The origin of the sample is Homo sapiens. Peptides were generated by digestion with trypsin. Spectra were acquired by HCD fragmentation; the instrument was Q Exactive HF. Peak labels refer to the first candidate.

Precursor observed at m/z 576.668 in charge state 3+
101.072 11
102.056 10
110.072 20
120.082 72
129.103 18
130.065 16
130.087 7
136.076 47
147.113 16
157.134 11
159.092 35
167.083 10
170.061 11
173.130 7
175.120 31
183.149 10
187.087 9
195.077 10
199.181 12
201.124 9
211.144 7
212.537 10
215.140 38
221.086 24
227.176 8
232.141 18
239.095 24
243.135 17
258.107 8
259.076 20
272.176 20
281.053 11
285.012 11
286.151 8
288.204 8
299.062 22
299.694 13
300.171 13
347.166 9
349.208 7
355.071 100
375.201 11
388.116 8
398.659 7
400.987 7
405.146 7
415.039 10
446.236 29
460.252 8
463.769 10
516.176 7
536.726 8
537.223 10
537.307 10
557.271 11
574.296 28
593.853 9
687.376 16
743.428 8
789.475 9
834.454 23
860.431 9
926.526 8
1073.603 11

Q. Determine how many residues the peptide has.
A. 14 amino acid residues.

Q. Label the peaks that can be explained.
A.
102.056	immonium E
110.072	immonium H
120.082	immonium F
129.103	y1-H2O
130.087	y1-NH3
147.113	y1
159.092	immonium W
215.140	a2
243.135	b2
272.176	y5-H2O^2
349.208	y3
463.769	y8^2
537.307	y9^2
593.853	y10^2
743.428	y12^2
789.475	y7
926.526	y8
1073.603	y9

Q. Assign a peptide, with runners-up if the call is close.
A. LEWIIFHEVLVTTK
Conf.: near certain, 99%